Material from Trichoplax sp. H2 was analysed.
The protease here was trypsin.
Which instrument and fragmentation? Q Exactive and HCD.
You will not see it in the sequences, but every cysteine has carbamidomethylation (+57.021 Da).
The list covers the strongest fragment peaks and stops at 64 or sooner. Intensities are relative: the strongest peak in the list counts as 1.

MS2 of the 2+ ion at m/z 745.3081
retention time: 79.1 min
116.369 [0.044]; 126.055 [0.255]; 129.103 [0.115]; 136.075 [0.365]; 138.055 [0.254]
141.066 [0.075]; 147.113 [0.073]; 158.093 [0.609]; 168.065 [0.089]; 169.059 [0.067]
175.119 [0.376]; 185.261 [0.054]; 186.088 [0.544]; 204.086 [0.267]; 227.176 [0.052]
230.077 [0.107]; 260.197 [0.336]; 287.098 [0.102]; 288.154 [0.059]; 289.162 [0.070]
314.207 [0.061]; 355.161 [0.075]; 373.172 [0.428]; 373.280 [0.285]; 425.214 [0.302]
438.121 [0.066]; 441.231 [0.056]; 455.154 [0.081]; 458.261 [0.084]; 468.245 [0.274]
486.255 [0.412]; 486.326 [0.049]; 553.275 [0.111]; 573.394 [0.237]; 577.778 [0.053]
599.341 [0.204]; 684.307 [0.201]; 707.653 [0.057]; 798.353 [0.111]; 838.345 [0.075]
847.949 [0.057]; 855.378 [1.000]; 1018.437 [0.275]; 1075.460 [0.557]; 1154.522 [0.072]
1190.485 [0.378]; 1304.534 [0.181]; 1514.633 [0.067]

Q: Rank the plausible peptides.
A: NANDGYGNMQSYR
Reliability: 99%
Other candidates: none close

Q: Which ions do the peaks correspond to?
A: {"immonium Y": 136.075, "a2": 158.093, "b2-NH3": 169.059, "y1": 175.119, "b2": 186.088, "internal-ND": 230.077, "internal-NDG": 287.098, "y3": 425.214, "b5-NH3": 455.154, "y4": 553.275, "y5": 684.307, "y6": 798.353, "y7-NH3": 838.345, "y7": 855.378, "y8": 1018.437, "y9": 1075.460, "y10": 1190.485, "y11": 1304.534}